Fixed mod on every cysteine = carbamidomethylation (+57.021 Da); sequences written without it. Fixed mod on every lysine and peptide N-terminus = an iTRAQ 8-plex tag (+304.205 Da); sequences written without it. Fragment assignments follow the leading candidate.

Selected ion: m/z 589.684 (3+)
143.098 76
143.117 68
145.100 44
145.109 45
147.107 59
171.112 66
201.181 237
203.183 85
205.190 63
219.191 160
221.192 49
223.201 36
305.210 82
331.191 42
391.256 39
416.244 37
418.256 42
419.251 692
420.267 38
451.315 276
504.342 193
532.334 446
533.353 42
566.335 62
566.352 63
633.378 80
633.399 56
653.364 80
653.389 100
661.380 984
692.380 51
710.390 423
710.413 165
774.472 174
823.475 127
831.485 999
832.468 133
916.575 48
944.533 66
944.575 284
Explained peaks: b5 (831.485), b3 (661.380), b1 (419.251), b2 (532.334), y4 (710.390), b6 (944.575), y1 (451.315), a2 (504.342), b4 (774.472), y5 (823.475), y3 (653.389), intact tag (305.210), a3 (633.378), internal-IG-28 (143.117), internal-IG (171.112), y2 (566.352), y4-18 (692.380), a6 (916.575), a1 (391.256)
Matches:
1. NIEIGIIGSDK: 0.99
Mods: only the fixed ones
Monoisotopic mass: 1766.0399 Da
Share of listed intensity explained: 76%
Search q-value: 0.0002
Neutral mass: 1766.030 Da
Order taken from the database: none

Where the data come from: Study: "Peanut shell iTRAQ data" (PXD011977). Sample from Arachis hypogaea. Sample conditions: run type: fraction series; material: shell; extract: high-pH reversed-phase peptide fraction; itraq channels: mixed treatment conditions. Digest: trypsin. The instrument was TripleTOF 5600.